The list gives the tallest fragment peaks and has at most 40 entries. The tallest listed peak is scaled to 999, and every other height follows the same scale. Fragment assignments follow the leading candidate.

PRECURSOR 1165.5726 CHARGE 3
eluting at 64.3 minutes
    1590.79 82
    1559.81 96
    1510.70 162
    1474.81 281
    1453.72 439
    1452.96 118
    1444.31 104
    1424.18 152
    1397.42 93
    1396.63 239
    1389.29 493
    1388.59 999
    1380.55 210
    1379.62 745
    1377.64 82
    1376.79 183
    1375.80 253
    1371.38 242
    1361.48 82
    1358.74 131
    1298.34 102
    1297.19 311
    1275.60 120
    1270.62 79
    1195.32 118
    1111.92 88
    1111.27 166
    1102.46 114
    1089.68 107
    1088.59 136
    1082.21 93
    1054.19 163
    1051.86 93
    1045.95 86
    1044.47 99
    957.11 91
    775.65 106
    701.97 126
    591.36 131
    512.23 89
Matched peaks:
591.36 → y6
775.65 → y8
1051.86 → b22-H2O++
1054.19 → y21++
1088.59 → y11
1089.68 → y11 isotope
1111.27 → b23++
1195.32 → b24-H2O++
1275.60 → b13
1358.74 → y13-NH3
1375.80 → y13
1376.79 → y13 isotope
1379.62 → y28-H2O++ or y28-NH3++
1388.59 → y28++ or b14
1396.63 → b28++
1424.18 → y29++
1452.96 → b29++
1510.70 → b30++
Peptide call: SFITVTAPNGGETINSGSTATITWNAQAIDGNTGK, 0.60; alternatively anything else, 0.40
Measured neutral mass: 3493.696 Da

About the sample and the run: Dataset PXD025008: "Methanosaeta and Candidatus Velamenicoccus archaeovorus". Conditions of this sample: run type: fraction series; organism: Methanosaeta and Candidatus Velamenicoccus archaeovorus (enrichment culture); material: cells; medium: methanogenic medium with limonene as carbon source; extract: 10 000 S pellet (10kS cells); fraction: gel slice 01. Digestion: trypsin. Run on LTQ Orbitrap Velos, fragmented with CID. Low-resolution MS/MS; allow 0.5 m/z on fragment masses.